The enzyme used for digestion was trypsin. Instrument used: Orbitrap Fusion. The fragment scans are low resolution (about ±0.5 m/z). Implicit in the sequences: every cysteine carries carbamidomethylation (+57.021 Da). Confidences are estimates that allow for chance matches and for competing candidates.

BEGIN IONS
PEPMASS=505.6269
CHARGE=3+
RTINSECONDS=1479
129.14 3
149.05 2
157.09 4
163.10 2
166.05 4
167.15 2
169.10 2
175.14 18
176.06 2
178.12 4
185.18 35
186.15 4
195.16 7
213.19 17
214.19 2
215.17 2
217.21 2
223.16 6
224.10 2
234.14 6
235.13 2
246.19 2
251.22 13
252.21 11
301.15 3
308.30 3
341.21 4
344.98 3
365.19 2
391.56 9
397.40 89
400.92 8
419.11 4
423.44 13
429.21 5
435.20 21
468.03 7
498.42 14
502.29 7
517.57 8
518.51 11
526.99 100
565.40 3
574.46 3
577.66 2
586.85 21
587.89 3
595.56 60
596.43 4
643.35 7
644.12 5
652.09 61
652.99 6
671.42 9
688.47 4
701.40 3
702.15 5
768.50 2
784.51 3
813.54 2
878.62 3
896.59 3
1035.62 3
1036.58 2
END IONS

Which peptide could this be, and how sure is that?
LVLHGGHISVNGRR (0.99)

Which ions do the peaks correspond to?
175.14 is y1, 185.18 is a2, 213.19 is b2, 308.30 is b3-18, 391.56 is y11-18^3 or y11-17^3, 397.40 is y11^3, 435.20 is y12^3 or a4, 498.42 is y9^2 or b10-18^2, 526.99 is y10^2, 595.56 is y11^2, 652.09 is y12^2, 688.47 is y6, 701.40 is y13^2